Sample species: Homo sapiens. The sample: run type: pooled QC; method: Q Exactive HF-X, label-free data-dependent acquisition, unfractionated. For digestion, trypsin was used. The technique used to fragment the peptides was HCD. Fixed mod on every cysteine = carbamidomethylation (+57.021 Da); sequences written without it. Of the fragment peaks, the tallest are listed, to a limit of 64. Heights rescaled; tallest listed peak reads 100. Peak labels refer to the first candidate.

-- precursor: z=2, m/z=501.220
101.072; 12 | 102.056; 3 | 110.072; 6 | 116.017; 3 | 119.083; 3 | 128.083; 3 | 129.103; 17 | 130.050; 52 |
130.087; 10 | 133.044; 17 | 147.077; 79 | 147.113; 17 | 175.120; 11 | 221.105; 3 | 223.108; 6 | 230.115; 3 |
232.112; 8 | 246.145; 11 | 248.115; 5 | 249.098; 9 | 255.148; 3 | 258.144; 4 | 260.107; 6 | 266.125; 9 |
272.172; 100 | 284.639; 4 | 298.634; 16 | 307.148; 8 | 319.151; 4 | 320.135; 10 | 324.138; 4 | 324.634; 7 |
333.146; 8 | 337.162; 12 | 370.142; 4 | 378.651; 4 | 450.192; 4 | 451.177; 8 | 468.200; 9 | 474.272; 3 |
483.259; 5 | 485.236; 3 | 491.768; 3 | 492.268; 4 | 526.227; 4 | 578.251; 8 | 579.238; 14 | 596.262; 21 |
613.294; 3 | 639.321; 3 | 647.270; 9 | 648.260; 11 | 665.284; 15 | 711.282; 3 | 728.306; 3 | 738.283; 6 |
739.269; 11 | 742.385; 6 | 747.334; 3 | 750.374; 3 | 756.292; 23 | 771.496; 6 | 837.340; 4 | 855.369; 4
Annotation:
101.072	a1
110.072	Imm-H
130.050	y1-NH3
133.044	Imm-C(cam)
147.077	y1
232.112	internal MQ-CO
246.145	y2
248.115	b2-H2O
249.098	b2-NH3
260.107	internal MQ
266.125	b2
298.634	b5^2+
319.151	b3-H2O
320.135	b3-NH3
337.162	b3
378.651	b6^2+
450.192	b4-H2O
451.177	b4-NH3
468.200	b4
578.251	b5-H2O
579.238	b5-NH3
596.262	b5
738.283	b6-H2O
739.269	b6-NH3
756.292	b6
855.369	b7
Peptide: QHAMQCVQ (near certain)
Bond coverage: 6 of 7 | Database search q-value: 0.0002 | Source protein: Four and a half LIM domains protein 2 (FHL2, Q14192) | Organism: Homo sapiens | Peptide ends: one end was not made by the enzyme